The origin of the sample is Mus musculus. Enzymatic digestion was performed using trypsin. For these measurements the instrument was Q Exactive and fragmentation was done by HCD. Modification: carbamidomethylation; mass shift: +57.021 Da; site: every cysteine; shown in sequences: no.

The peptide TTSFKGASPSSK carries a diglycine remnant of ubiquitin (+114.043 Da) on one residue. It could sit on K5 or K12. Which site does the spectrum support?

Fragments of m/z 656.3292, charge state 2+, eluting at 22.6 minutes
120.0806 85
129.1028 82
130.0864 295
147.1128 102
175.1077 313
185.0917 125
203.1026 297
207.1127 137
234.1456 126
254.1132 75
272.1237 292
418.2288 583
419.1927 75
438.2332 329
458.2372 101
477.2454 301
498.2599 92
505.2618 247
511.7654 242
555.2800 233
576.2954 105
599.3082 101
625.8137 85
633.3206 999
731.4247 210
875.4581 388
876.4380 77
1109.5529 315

Localization to K5 is in line with y4 at 418.2288, y5 at 505.2618 and y7 at 633.3206; localization to K12 is not. It is on K5, making the peptide TTSFK(gg)GASPSSK.

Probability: 99%
Fragment matches: {"120.0806": "immonium F", "129.1028": "y1-H2O", "130.0864": "y1-NH3", "147.1128": "y1", "175.1077": "a2", "185.0917": "b2-H2O", "203.1026": "b2", "234.1456": "y2", "272.1237": "b3-H2O", "418.2288": "y4", "419.1927": "b4-H2O", "438.2332": "y8^2+", "458.2372": "int. K(gg)GAS", "477.2454": "int. SFK(gg)", "505.2618": "y5", "511.7654": "y9^2+", "555.2800": "y10^2+", "576.2954": "y6", "633.3206": "y7", "875.4581": "y8", "1109.5529": "y10"}